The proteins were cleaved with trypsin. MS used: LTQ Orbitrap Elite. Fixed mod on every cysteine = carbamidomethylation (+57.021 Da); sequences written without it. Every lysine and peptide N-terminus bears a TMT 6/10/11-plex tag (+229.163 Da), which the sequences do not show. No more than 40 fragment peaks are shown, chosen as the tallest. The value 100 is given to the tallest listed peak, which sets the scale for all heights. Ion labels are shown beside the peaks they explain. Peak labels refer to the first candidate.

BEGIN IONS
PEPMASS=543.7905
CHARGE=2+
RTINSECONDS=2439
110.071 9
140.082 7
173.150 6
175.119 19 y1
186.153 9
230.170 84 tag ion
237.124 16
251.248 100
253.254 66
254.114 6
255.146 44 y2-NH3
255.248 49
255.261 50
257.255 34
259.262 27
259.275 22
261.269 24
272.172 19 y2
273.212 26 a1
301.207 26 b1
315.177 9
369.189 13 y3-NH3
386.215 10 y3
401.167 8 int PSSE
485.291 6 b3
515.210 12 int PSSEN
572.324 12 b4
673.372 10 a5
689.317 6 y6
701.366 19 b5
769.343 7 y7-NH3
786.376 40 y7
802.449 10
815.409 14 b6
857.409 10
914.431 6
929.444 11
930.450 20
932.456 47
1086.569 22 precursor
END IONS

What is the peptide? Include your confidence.
APSSENPR
Conf.: 99%
Other possibilities: none found

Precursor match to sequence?
Calculated m/z: 543.7907; error: -0.3 ppm.

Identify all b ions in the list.
b1, b3, b4, b5 and b6.